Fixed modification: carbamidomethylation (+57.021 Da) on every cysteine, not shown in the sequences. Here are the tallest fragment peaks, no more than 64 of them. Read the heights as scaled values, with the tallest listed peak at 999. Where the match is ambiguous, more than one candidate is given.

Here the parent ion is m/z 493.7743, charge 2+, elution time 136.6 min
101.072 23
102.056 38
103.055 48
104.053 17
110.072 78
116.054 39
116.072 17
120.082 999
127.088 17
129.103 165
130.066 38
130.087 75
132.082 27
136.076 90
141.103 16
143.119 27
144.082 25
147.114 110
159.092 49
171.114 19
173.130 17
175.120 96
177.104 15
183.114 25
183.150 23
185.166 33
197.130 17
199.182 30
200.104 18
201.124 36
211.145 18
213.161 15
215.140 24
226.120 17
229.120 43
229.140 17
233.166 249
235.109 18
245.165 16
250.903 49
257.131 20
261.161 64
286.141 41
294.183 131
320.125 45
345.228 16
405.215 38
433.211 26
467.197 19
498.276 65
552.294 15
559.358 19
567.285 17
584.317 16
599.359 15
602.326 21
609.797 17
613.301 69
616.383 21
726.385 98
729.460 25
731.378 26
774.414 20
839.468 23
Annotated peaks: 147.114: y1 +K, 294.183: y2 +F, 498.276: y4 +GF, 613.301: y5 +D, 726.385: y6 +I, 839.468: y7 +L, 261.161: b2 +FL, 129.103: y1-H2O, 130.087: y1-NH3, 233.166: a2, 201.124: internal-ID-CO, 229.120: internal-ID, 286.141: internal-IDG, 320.125: internal-DGF, 433.211: internal-IDGF, 467.197: internal-DGFF, 120.082: immonium F
Assignment: FLIDGFFK 0.99
Modified residues: none
Intensity explained: 64%
Cleavages seen: 6 of 7
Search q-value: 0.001
Measured neutral mass: 985.534 Da

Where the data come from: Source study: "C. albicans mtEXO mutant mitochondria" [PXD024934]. The sample originates from Candida albicans. Sample conditions: material: isolated mitochondria; extract: FASP trypsin digest. Enzyme used for proteolysis: trypsin. Note that the data were acquired on LTQ Orbitrap Elite with HCD fragmentation.